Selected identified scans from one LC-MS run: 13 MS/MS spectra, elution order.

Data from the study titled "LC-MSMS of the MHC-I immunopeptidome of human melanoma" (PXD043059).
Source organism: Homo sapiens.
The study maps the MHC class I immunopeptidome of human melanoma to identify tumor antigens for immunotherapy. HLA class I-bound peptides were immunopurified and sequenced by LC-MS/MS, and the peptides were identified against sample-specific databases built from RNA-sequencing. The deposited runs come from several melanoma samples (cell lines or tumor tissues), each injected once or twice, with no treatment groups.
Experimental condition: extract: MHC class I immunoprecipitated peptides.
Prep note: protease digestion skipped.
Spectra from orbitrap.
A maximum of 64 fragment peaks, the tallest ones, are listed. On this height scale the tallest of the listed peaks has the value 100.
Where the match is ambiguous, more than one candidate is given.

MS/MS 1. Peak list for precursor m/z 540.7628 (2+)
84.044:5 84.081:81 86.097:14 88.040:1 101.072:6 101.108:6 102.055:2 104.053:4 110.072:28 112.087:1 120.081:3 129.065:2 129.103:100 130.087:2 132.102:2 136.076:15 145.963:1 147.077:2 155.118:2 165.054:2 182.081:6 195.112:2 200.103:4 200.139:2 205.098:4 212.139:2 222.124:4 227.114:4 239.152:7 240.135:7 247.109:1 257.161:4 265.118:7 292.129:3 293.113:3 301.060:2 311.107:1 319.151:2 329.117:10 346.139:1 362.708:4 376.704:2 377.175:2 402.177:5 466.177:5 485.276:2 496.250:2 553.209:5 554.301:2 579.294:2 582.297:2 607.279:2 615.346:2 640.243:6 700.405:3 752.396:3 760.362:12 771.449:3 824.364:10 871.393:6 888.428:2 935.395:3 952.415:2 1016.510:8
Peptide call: KQALSSHM(ox)Y
Posterior probability: 0.99
PTMs: oxidation on M8
Formula: C46H73N13O15S
Mass error: +3.8 ppm
Source protein: Mitotic checkpoint serine/threonine-protein kinase BUB1 (BUB1, O43683)
Protein positions: 663-671
Order not fixed by the main ion series: A3-L4
Peak assignments:
84.044  imm. Q-NH3
84.081  imm. K-NH3
86.097  imm. L/I
101.072  imm. Q
101.108  a(1)
104.053  imm. M
110.072  imm. H
136.076  imm. Y
182.081  y(1)
212.139  b(4)-H2O 2+
239.152  b(2)-H2O
240.135  b(2)-NH3
257.161  b(2)
265.118  y(2)-CH4SO
311.107  y(2)-H2O
329.117  y(2)
376.704  b(7) 2+
402.177  y(3)-CH4SO
466.177  y(3)
553.209  y(4)
615.346  b(6)
640.243  y(5)
752.396  b(7)
760.362  y(7)-CH4SO
824.364  y(7)
888.428  y(8)-CH4SO
935.395  y(8)-NH3
952.415  y(8)

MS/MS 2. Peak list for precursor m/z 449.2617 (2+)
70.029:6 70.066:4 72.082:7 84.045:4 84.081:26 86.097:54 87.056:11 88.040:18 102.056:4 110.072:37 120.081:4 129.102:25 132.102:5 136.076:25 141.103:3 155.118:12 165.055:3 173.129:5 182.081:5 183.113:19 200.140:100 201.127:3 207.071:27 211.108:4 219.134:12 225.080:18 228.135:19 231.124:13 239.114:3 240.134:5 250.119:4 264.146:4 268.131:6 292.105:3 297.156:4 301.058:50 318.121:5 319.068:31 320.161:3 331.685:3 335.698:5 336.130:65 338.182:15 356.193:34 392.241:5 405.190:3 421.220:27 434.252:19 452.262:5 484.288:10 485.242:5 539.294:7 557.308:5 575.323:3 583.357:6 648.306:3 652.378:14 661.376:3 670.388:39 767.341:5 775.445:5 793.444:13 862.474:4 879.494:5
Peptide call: NLSVKHSL
Posterior probability: 0.99
PTMs: none
Formula: C39H68N12O12
Mass error: +1.0 ppm
Source protein: Telomerase protein component 1 (TEP1, Q99973)
Protein positions: 664-671
Order not fixed by the main ion series: none
Peak assignments:
72.082  imm. V
84.081  imm. K-NH3
86.097  imm. L/I
87.056  a(1)
110.072  imm. H
132.102  y(1)
200.140  a(2)
211.108  b(2)-NH3
219.134  y(2)
228.135  b(2)
297.156  b(3)-H2O
331.685  b(6)-NH3 2+
335.698  y(6) 2+
338.182  y(3)-H2O
356.193  y(3)
392.241  y(7) 2+
452.262  internal SVKH
484.288  y(4)
583.357  y(5)
652.378  y(6)-H2O
661.376  b(6)-H2O
670.388  y(6)

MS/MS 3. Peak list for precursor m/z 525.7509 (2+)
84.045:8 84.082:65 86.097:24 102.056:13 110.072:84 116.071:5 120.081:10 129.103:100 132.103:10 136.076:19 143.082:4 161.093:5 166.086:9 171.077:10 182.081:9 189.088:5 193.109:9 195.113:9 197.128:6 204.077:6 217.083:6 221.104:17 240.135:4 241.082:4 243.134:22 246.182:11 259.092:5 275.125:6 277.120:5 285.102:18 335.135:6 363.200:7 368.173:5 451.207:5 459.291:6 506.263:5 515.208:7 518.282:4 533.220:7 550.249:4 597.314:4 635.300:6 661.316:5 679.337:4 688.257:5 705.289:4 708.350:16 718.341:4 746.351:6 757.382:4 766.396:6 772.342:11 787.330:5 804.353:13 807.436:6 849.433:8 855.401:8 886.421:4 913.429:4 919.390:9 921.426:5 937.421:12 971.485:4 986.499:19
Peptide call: HM(ox)FTKEEL
Posterior probability: 0.99
PTMs: oxidation on M2
Formula: C46H71N11O15S
Mass error: +2.0 ppm
Source protein: Proteasome subunit alpha type-5 (PSMA5, P28066)
Protein positions: 227-234
Order not fixed by the main ion series: F3-T4
Peak assignments:
84.045  imm. E-H2O
84.082  imm. K-NH3
86.097  imm. L/I
102.056  imm. E
110.072  imm. H
120.081  imm. F
132.103  y(1)
221.104  b(2)-CH4SO
243.134  y(2)-H2O
285.102  b(2)
368.173  b(3)-CH4SO
506.263  internal FTKE
515.208  b(4)-H2O
518.282  y(4)
533.220  b(4)
597.314  b(5)-CH4SO
661.316  b(5)
766.396  y(6)
772.342  b(6)-H2O
849.433  y(7)-CH4SO
855.401  b(7)-CH4SO
913.429  y(7)
919.390  b(7)

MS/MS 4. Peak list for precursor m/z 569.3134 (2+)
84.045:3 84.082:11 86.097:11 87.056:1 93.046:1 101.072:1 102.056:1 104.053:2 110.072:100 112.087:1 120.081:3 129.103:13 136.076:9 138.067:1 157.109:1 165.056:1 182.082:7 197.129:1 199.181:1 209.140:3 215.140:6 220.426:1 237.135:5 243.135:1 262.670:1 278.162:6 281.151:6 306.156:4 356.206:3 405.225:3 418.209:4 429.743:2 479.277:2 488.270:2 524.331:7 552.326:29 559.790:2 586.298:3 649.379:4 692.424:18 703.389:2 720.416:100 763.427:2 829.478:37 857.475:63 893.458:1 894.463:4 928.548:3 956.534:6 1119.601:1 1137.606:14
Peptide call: RAQPVPAHVY
Posterior probability: 0.99
PTMs: none
Formula: C52H80N16O13
Mass error: +2.8 ppm
Source protein: Protein FAM161B (FAM161B, Q96MY7)
Protein positions: 217-226
Order not fixed by the main ion series: R1-Q3, P4-V5
Peak assignments:
84.045  imm. Q-NH3
101.072  imm. Q
110.072  imm. H
112.087  imm. R-NH3
136.076  imm. Y
182.082  y(1)
197.129  internal PV
209.140  internal HV-CO
237.135  internal HV
281.151  y(2)
306.156  internal PAH
356.206  b(3)
405.225  internal VPAH
418.209  y(3)
524.331  a(5)
552.326  b(5)
586.298  y(5)
649.379  b(6)
692.424  a(7)
703.389  b(7)-NH3
720.416  b(7)
829.478  a(8)
857.475  b(8)
893.458  y(8)-NH3

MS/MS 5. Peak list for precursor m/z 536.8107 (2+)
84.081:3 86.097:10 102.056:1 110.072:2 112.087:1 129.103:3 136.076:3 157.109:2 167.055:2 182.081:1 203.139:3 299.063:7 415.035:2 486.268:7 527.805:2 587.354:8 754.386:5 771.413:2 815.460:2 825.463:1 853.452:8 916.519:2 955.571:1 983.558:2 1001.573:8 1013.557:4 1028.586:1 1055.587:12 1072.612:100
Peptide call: RTLDREVIA
Posterior probability: 0.99
PTMs: none
Formula: C45H81N15O15
Mass error: +3.0 ppm
Source protein: Cadherin-13 (CDH13, P55290)
Protein positions: 201-209
Order not fixed by the main ion series: L3-D4, R5-E6
Peak assignments:
86.097  imm. L/I
102.056  imm. E
112.087  imm. R-NH3
203.139  y(2)
486.268  b(4)
527.805  parent-H2O 2+
587.354  y(5)
754.386  b(6)-NH3
771.413  b(6)
815.460  y(7)
853.452  b(7)-NH3
916.519  y(8)
955.571  a(8)
983.558  b(8)
1072.612  parent

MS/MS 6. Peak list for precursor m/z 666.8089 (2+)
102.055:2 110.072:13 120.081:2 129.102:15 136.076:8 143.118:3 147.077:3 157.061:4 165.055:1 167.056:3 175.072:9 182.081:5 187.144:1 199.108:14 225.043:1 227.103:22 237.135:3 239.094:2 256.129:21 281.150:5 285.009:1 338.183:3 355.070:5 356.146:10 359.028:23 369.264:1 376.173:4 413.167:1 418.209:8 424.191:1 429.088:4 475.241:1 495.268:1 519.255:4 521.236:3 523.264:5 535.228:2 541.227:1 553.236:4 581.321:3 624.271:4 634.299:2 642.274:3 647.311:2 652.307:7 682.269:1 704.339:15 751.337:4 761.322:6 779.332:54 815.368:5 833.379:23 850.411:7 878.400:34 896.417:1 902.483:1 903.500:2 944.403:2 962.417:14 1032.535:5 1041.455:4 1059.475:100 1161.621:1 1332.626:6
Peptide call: SSVPEEGGATHVY
Posterior probability: 0.99
PTMs: none
Formula: C57H85N15O22
Mass error: +2.9 ppm
Source protein: A-kinase-interacting protein 1 (AKIP1, Q9NQ31)
Protein positions: 105-117
Order not fixed by the main ion series: G8-A9
Peak assignments:
102.055  imm. E
110.072  imm. H
136.076  imm. Y
147.077  a(2)
157.061  b(2)-H2O
175.072  b(2)
182.081  y(1)
199.108  internal PE-CO
227.103  internal PE
237.135  internal HV
256.129  b(3)-H2O
281.150  y(2)
338.183  internal THV
356.146  internal PEE
413.167  internal PEEG
418.209  y(3)
519.255  y(4)
521.236  y(10)-H2O 2+
541.227  internal PEEGGA
647.311  y(6)
704.339  y(7)
815.368  y(8)-H2O
833.379  y(8)
944.403  y(9)-H2O
962.417  y(9)
1041.455  y(10)-H2O
1059.475  y(10)

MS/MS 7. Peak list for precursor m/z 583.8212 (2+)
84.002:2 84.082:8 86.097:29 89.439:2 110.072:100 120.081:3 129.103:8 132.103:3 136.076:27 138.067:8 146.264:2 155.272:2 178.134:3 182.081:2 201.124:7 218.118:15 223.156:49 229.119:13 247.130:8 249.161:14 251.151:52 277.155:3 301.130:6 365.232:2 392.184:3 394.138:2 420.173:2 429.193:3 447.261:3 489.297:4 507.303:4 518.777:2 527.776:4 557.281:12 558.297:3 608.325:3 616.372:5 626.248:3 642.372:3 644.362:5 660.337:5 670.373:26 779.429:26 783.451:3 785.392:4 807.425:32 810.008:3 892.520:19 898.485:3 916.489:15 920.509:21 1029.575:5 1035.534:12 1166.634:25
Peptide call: HLKQHYIDL
Posterior probability: 0.99
PTMs: none
Formula: C54H83N15O14
Mass error: +3.0 ppm
Order not fixed by the main ion series: K3-Q4
Peak assignments:
84.082  imm. K-NH3
86.097  imm. L/I
110.072  imm. H
132.103  y(1)
136.076  imm. Y
223.156  a(2)
229.119  y(2)-H2O
247.130  y(2)
249.161  internal YI-CO
251.151  b(2)
277.155  internal YI
301.130  internal HY
392.184  internal YID
489.297  b(4)-H2O
507.303  b(4)
557.281  internal KQHY
616.372  a(5)
644.362  b(5)
660.337  y(5)
779.429  a(6)
807.425  b(6)
892.520  a(7)
898.485  y(7)-H2O
916.489  y(7)
920.509  b(7)
1029.575  y(8)
1035.534  b(8)
1166.634  parent

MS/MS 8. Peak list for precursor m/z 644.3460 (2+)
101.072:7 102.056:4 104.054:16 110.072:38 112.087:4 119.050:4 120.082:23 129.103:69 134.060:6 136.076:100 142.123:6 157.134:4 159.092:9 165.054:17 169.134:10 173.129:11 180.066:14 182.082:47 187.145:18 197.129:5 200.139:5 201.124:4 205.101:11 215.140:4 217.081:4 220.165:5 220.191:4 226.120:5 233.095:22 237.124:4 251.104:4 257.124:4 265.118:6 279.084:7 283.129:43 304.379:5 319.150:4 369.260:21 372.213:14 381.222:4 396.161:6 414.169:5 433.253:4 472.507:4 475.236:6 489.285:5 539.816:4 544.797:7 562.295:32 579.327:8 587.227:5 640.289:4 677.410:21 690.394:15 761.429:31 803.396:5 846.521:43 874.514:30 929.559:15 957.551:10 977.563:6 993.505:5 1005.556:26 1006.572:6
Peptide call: RYLEKAIMTY
Posterior probability: 0.99
PTMs: none
Formula: C59H94N14O16S
Mass error: +6.3 ppm
Source protein: Zinc finger protein 850 (ZNF850, A8MQ14)
Protein positions: 136-145
Order not fixed by the main ion series: R1-L3
Peak assignments:
102.056  imm. E
104.054  imm. M
112.087  imm. R-NH3
136.076  imm. Y
182.082  y(1)
200.139  internal KA
205.101  internal MT-CO
233.095  internal MT
265.118  y(2)-H2O
283.129  y(2)
372.213  b(6)-H2O 2+
381.222  b(6) 2+
396.161  y(3)-H2O
414.169  y(3)
433.253  b(3)
544.797  b(9)-H2O 2+
562.295  b(4)
690.394  b(5)
761.429  b(6)
846.521  a(7)
874.514  b(7)
977.563  a(8)
1005.556  b(8)

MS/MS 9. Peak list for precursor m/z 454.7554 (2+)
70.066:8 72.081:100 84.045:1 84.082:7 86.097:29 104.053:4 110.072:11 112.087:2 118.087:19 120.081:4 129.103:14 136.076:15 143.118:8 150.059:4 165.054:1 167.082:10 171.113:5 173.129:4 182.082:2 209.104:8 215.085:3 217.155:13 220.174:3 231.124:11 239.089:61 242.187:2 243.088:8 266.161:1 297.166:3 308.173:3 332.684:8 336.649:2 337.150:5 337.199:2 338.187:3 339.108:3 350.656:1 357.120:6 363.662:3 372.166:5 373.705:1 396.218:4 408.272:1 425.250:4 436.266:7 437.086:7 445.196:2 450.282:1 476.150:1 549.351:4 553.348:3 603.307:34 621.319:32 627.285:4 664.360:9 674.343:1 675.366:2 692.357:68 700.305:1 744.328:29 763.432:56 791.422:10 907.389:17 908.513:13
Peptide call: (pyro)-QMLKHAVV
Posterior probability: 0.98
PTMs: cyclisation to pyroglutamate on the N-terminus
Formula: C41H69N11O10S
Mass error: +1.4 ppm
Source protein: Catenin beta-1 (CTNNB1, P35222)
Protein positions: 130-137
Order not fixed by the main ion series: Q1-L3
Peak assignments:
72.081  imm. V
84.045  a(1)
84.082  imm. K-NH3
86.097  imm. L/I
104.053  imm. M
110.072  imm. H
118.087  y(1)
143.118  internal AV-CO
171.113  internal AV
209.104  internal HA
215.085  a(2)
217.155  y(2)
242.187  internal LK
266.161  internal KH
308.173  internal HAV
337.199  internal KHA
396.218  b(7) 2+
425.250  y(4)
436.266  internal KHAV
450.282  internal LKHA
553.348  y(5)
603.307  b(5)-H2O
621.319  b(5)
664.360  a(6)
674.343  b(6)-H2O
692.357  b(6)
763.432  a(7)
791.422  b(7)

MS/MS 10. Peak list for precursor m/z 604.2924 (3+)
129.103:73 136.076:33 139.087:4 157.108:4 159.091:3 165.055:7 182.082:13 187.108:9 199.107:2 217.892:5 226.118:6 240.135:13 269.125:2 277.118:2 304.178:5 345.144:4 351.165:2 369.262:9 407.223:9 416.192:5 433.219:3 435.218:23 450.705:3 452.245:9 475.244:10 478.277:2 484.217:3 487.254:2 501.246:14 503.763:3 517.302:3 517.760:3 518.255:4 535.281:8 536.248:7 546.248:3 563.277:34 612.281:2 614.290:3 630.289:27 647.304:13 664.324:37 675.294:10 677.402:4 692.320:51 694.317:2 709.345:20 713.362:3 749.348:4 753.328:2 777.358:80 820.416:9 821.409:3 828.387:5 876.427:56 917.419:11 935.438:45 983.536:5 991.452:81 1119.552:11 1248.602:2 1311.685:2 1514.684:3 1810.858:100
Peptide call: RFMQEKDVFERYY
Posterior probability: 0.99
PTMs: none
Formula: C83H119N21O23S
Mass error: +2.5 ppm
Source protein: Cullin-3 (CUL3, Q13618)
Protein positions: 420-432
Order not fixed by the main ion series: R1-F2
Peak assignments:
136.076  imm. Y
182.082  y(1)
277.118  internal FE
304.178  b(2)
345.144  y(2)
407.223  a(3)
433.219  internal FER
435.218  b(3)
484.217  y(3)-NH3
501.246  y(3)
517.760  b(8) 2+
535.281  a(4)
546.248  b(4)-NH3
563.277  b(4)
612.281  y(4)-H2O
630.289  y(4)
647.304  b(10)-NH3 2+
664.324  a(5)
675.294  b(5)-NH3
692.320  b(5)
777.358  y(5)
820.416  b(6)
876.427  y(6)
935.438  b(7)
991.452  y(7)
1119.552  y(8)
1248.602  y(9)
1810.858  parent

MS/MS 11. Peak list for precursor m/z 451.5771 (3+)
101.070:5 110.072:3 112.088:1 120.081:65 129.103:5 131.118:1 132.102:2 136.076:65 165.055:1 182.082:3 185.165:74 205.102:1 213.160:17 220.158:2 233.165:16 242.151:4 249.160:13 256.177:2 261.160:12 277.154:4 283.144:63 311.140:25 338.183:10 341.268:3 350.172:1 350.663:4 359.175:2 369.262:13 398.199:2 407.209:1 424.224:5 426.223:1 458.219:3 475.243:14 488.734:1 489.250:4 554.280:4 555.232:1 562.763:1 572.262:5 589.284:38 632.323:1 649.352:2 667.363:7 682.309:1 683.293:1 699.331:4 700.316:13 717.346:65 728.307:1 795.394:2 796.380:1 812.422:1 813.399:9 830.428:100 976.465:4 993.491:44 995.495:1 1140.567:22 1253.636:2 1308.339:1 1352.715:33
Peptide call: VLFYLQNHRY
Posterior probability: 0.99
PTMs: none
Formula: C65H93N17O15
Mass error: +4.3 ppm
Source protein: Contactin-associated protein 1 (CNTNAP1, P78357)
Protein positions: 1302-1311
Order not fixed by the main ion series: none
Peak assignments:
101.070  imm. Q
110.072  imm. H
112.088  imm. R-NH3
120.081  imm. F
136.076  imm. Y
182.082  y(1)
185.165  a(2)
213.160  b(2)
233.165  internal LF-CO
242.151  internal LQ
249.160  internal YL-CO
261.160  internal LF
277.154  internal YL
283.144  internal FY-CO
311.140  internal FY
338.183  y(2)
350.663  y(5)-NH3 2+
359.175  y(5) 2+
407.209  y(6)-NH3 2+
424.224  internal LFY
458.219  y(3)-NH3
475.243  y(3)
488.734  y(7)-NH3 2+
572.262  y(4)-NH3
589.284  y(4)
700.316  y(5)-NH3
717.346  y(5)
813.399  y(6)-NH3
830.428  y(6)
976.465  y(7)-NH3
993.491  y(7)
1140.567  y(8)
1253.636  y(9)
1352.715  parent

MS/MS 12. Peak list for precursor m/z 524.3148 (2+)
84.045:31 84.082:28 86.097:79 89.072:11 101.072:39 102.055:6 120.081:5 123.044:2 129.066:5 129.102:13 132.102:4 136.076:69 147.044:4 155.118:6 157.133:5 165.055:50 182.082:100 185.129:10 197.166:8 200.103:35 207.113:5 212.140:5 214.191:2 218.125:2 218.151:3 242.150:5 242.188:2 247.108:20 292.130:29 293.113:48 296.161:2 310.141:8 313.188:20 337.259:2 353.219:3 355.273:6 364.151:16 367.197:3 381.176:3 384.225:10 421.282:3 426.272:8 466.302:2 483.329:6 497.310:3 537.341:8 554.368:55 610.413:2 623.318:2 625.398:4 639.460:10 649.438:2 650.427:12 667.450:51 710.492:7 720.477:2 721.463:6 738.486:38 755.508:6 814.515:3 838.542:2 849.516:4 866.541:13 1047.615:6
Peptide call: KLLQALAQY
Posterior probability: 0.99
PTMs: none
Formula: C49H82N12O13
Mass error: +2.5 ppm
Source protein: Myb-binding protein 1A (MYBBP1A, Q9BQG0)
Protein positions: 161-169
Order not fixed by the main ion series: K1-L2
Peak assignments:
84.045  imm. Q-NH3
84.082  imm. K-NH3
86.097  imm. L/I
101.072  imm. Q
136.076  imm. Y
157.133  internal AL-CO
182.082  y(1)
185.129  internal AL
200.103  internal QA
214.191  a(2)
242.150  internal LQ
242.188  b(2)
292.130  y(2)-H2O
293.113  y(2)-NH3
310.141  y(2)
313.188  internal LQA
337.259  b(3)-H2O
355.273  b(3)
364.151  y(3)-NH3
381.176  y(3)
384.225  internal QALA
426.272  internal LLQA
466.302  b(4)-NH3
483.329  b(4)
537.341  b(5)-NH3
554.368  b(5)
639.460  a(6)
649.438  b(6)-H2O
650.427  b(6)-NH3
667.450  b(6)
710.492  a(7)
720.477  b(7)-H2O
721.463  b(7)-NH3
738.486  b(7)
849.516  b(8)-NH3
866.541  b(8)
1047.615  parent

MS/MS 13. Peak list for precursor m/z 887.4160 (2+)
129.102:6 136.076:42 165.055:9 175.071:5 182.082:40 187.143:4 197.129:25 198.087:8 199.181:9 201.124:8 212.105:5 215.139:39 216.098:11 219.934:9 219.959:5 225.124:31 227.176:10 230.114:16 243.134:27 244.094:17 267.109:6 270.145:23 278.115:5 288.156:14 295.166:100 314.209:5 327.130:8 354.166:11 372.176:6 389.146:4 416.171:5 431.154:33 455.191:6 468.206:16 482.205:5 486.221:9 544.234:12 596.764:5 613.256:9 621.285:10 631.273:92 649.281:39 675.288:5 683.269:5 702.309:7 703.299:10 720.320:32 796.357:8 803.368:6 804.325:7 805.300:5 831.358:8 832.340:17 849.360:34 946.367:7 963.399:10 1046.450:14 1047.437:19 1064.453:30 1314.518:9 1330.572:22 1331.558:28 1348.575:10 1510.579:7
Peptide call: ELENYAENTQSSLLY
Posterior probability: 0.99
PTMs: none
Formula: C77H116N18O30
Mass error: +3.9 ppm
Source protein: NADH dehydrogenase (ubiquinone) complex I, assembly factor 6 (NDUFAF6, Q330K2)
Protein positions: 173-187
Order not fixed by the main ion series: E1-L2, Q10-L13
Peak assignments:
136.076  imm. Y
175.071  internal SS
182.082  y(1)
198.087  internal NT-H2O
199.181  internal LL-CO
201.124  internal SL
212.105  internal TQ-H2O
215.139  a(2)
216.098  internal NT
225.124  b(2)-H2O
227.176  internal LL
230.114  internal TQ
243.134  b(2)
244.094  internal EN
270.145  internal SSL-H2O
278.115  internal NY
288.156  internal SSL
295.166  y(2)
314.209  internal SLL
354.166  b(3)-H2O
372.176  b(3)
468.206  b(4)-H2O
486.221  b(4)
621.285  a(5)
631.273  b(5)-H2O
649.281  b(5)
702.309  b(6)-H2O
703.299  b(6)-NH3
720.320  b(6)
831.358  b(7)-H2O
832.340  b(7)-NH3
849.360  b(7)
946.367  b(8)-NH3
963.399  b(8)
1046.450  b(9)-H2O
1047.437  b(9)-NH3
1064.453  b(9)
1348.575  b(12)-H2O